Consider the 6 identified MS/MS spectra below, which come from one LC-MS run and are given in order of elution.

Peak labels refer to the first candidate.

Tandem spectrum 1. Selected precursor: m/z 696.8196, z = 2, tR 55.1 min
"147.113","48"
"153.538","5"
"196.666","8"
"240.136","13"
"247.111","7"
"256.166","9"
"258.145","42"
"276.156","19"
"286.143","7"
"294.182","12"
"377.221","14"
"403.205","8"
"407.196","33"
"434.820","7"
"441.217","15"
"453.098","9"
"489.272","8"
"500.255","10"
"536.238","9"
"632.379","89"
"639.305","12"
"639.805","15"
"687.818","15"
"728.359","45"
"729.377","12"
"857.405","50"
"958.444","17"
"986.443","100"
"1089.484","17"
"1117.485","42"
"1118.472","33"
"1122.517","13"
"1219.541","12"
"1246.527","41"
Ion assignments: 147.113 = y_1 | 276.156 = y_2 | 407.196 = y_3 | 536.238 = y_4 | 639.305 = y_10^2 | 728.359 = b_6 | 857.405 = b_7 | 986.443 = b_8 | 1117.485 = b_9 | 1246.527 = b_10 | 258.145 = y_2-18 | 958.444 = a_8 | 1089.484 = a_9 | 687.818 = precursor-18^2 | 639.805 = y_10^2 isotope
Best match: DRVEVEEEMEK
Confidence: firm, 99%
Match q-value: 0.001

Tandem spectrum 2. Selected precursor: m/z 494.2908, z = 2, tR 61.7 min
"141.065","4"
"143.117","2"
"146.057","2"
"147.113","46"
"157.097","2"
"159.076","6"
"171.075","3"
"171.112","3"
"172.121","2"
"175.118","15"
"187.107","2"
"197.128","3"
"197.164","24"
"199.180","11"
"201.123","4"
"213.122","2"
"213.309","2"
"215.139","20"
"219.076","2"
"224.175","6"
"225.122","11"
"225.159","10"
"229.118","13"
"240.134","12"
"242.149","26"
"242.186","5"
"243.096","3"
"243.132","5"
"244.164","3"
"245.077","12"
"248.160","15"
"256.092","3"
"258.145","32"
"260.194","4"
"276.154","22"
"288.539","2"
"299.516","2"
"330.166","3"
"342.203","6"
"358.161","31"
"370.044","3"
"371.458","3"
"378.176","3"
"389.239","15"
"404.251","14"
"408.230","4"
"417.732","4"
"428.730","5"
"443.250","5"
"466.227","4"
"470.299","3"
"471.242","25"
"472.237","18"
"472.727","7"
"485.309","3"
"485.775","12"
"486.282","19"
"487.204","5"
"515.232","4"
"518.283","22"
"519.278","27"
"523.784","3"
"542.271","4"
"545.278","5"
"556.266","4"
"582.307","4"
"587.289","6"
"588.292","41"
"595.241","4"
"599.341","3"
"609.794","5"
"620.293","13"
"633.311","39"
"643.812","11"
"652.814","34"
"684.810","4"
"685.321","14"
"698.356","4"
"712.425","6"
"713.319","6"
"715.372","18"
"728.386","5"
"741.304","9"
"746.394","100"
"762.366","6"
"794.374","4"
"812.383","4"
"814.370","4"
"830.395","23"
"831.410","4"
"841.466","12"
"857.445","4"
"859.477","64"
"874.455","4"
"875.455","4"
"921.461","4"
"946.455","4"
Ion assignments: 147.113 = y_1 | 276.154 = y_2 | 389.239 = y_3 | 518.283 = y_4 | 633.311 = y_5 | 746.394 = y_6 | 859.477 = y_7 | 242.186 = b_2 | 470.299 = b_4 | 599.341 = b_5 | 712.425 = b_6 | 841.466 = b_7 | 258.145 = y_2-18 | 728.386 = y_6-18 | 224.175 = b_2-18 | 225.159 = b_2-17 | 582.307 = b_5-17 | 485.775 = precursor-17^2 | 342.203 = int LLD | 358.161 = int LDE | 471.242 = int LLDE | 487.204 = int DEIE
Best match: KLLDEIEK
Confidence: firm, 99%
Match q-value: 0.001

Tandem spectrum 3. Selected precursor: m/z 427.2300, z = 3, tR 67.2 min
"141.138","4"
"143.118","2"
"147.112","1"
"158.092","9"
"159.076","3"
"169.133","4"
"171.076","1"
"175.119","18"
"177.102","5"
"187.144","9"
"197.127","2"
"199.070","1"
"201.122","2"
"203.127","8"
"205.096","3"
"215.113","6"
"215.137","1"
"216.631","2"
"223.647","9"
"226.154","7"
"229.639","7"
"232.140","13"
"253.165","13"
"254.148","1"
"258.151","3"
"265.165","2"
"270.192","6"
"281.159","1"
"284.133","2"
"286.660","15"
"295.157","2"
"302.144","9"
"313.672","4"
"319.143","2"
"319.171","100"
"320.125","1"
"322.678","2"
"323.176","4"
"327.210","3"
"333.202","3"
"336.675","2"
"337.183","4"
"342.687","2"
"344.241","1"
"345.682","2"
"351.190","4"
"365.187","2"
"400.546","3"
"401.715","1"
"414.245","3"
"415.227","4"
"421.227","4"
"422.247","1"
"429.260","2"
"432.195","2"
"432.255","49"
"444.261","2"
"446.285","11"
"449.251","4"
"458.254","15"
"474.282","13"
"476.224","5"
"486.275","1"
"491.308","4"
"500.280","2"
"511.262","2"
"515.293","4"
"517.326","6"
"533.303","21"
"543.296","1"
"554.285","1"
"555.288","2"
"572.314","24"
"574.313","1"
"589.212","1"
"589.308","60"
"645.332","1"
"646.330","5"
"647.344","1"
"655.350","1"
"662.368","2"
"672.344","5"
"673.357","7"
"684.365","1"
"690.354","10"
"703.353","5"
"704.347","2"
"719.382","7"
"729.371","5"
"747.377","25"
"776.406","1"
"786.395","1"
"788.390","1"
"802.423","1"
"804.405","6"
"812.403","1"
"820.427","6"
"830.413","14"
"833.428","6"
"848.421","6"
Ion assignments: 175.119 = y_1 | 232.140 = y_2 | 319.171 = y_3 | 432.255 = y_4 | 216.631 = y_4^2 | 533.303 = y_5 | 270.192 = b_2 | 327.210 = b_3 | 474.282 = b_4 | 589.308 = b_5 | 295.157 = b_5^2 | 690.354 = b_6 | 345.682 = b_6^2 | 747.377 = b_7 | 848.421 = b_8 | 158.092 = y_1-17 | 215.113 = y_2-17 | 302.144 = y_3-17 | 414.245 = y_4-18 | 415.227 = y_4-17 | 515.293 = y_5-18 | 258.151 = y_5-18^2 | 572.314 = y_6-18 | 286.660 = y_6-18^2 | 673.357 = y_7-18 | 337.183 = y_7-18^2 | 788.390 = y_8-18 | 253.165 = b_2-17 | 672.344 = b_6-18 | 336.675 = b_6-18^2 | 729.371 = b_7-18 | 365.187 = b_7-18^2 | 830.413 = b_8-18 | 446.285 = a_4 | 719.382 = a_7 | 820.427 = a_8 | 421.227 = precursor-18^3 | 159.076 = int TG | 177.102 = int GF-28 | 187.144 = int TL-28 | 197.127 = int TL-18 | 201.122 = int LS | 205.096 = int GF | 215.137 = int TL | 320.125 = int GFD | 476.224 = int RGFD
Best match: IRGFDTGTLSGR
Confidence: firm, 99%
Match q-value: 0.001

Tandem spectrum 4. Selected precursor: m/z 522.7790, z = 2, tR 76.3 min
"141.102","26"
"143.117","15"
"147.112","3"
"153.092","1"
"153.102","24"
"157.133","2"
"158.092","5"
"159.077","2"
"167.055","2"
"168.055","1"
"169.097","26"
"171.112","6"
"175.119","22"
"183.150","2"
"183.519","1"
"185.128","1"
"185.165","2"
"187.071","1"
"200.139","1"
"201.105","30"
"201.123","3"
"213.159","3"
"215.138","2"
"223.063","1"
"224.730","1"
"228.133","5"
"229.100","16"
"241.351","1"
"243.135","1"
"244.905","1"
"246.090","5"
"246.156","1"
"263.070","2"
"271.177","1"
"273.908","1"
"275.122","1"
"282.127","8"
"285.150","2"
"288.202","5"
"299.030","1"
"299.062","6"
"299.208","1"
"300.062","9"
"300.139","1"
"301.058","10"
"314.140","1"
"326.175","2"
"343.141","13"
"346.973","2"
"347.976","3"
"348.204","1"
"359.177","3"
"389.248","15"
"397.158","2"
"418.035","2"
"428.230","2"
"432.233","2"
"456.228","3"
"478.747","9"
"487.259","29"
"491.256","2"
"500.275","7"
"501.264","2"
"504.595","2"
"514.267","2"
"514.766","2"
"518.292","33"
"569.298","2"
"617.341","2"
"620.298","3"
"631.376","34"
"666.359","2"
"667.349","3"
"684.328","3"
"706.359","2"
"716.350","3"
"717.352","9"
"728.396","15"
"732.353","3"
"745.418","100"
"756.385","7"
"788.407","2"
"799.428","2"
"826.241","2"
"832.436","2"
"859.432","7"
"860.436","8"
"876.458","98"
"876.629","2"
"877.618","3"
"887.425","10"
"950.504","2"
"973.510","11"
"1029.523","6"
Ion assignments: 175.119 = y_1 | 288.202 = y_2 | 389.248 = y_3 | 518.292 = y_4 | 631.376 = y_5 | 745.418 = y_6 | 876.458 = y_7 | 973.510 = y_8 | 487.259 = y_8^2 | 169.097 = b_2 | 300.139 = b_3 | 158.092 = y_1-17 | 271.177 = y_2-17 | 501.264 = y_4-17 | 728.396 = y_6-17 | 859.432 = y_7-17 | 478.747 = y_8-17^2 | 282.127 = b_3-18 | 397.158 = b_4-17 | 141.102 = a_2 | 514.267 = precursor-17^2 | 200.139 = int NL-28 | 201.105 = int PM-28 | 215.138 = int TI | 228.133 = int NL | 229.100 = int PM | 243.135 = int LE | 246.090 = int MN | 343.141 = int PMN | 456.228 = int PMNL | 514.766 = precursor-17^2 isotope
Best match: APMNLETIR
Confidence: firm, 99%
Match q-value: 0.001

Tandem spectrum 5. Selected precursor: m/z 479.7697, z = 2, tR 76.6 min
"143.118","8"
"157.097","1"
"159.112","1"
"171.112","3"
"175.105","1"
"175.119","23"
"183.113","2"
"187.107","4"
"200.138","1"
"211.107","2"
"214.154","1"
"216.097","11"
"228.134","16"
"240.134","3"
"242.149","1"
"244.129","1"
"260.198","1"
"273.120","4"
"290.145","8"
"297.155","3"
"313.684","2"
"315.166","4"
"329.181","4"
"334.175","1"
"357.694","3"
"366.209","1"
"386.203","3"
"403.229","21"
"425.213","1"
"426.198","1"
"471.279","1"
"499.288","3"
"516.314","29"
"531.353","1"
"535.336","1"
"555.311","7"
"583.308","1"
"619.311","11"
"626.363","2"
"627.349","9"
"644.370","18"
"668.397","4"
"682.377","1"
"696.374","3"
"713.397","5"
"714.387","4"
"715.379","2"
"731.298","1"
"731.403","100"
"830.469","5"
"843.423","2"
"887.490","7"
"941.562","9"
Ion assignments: 175.119 = y_1 | 290.145 = y_2 | 403.229 = y_3 | 516.314 = y_4 | 644.370 = y_5 | 731.403 = y_6 | 366.209 = y_6^2 | 830.469 = y_7 | 887.490 = y_8 | 228.134 = b_3 | 315.166 = b_4 | 273.120 = y_2-17 | 386.203 = y_3-17 | 499.288 = y_4-17 | 626.363 = y_5-18 | 627.349 = y_5-17 | 313.684 = y_5-18^2 | 713.397 = y_6-18 | 357.694 = y_6-17^2 | 297.155 = b_4-18 | 425.213 = b_5-18 | 426.198 = b_5-17 | 200.138 = a_3 | 157.097 = int GV | 159.112 = int VS-28 | 187.107 = int VS | 214.154 = int QL-28 | 216.097 = int SQ | 242.149 = int QL | 244.129 = int GVS | 329.181 = int SQL
Best match: AGVSQLLDR
Confidence: firm, 99%
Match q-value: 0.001

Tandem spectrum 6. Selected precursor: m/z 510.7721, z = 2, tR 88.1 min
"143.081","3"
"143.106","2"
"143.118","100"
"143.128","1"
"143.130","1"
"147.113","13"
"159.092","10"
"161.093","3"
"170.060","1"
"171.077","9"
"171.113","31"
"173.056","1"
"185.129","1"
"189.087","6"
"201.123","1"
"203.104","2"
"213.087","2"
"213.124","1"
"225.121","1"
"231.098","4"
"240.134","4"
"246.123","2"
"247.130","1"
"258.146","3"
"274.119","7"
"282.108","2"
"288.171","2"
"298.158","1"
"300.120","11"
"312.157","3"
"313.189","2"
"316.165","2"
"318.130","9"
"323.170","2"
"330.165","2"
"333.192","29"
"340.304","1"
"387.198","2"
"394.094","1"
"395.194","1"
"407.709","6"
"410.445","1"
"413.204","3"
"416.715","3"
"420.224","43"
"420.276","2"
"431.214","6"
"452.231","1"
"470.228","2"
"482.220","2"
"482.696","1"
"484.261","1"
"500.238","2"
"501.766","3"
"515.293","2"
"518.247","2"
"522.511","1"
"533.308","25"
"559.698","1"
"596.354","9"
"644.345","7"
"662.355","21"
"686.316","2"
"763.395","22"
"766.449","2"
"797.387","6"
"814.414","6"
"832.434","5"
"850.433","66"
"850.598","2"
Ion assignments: 147.113 = y_1 | 333.192 = y_2 | 420.224 = y_3 | 533.308 = y_4 | 662.355 = y_5 | 763.395 = y_6 | 850.433 = y_7 | 171.113 = b_2 | 258.146 = b_3 | 316.165 = y_2-17 | 515.293 = y_4-18 | 644.345 = y_5-18 | 323.170 = y_5-17^2 | 416.715 = y_7-18^2 | 240.134 = b_3-18 | 470.228 = b_5-18 | 143.118 = a_2 | 501.766 = precursor-18^2 | 161.093 = int ST-28 | 171.077 = int ST-18 | 189.087 = int ST | 201.123 = int LS | 203.104 = int TE-28 | 213.087 = int TE-18 | 231.098 = int TE | 246.123 = int SW-28 | 274.119 = int SW | 300.120 = int STE-18 | 312.157 = int EIS-18 | 318.130 = int STE | 330.165 = int EIS | 431.214 = int LSTE | 159.092 = imm. W
Best match: GLSTEISWK
Confidence: firm, 99%
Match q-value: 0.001

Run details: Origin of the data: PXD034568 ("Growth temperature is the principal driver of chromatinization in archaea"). Sample conditions: organism: Methanomassiliicoccus luminyensis; strain: DSM 25720; material: cells; extract: whole cell extract; time: 10 days growth. Proteolytic enzyme: trypsin. The instrument in this experiment was Q Exactive; ions were fragmented by HCD.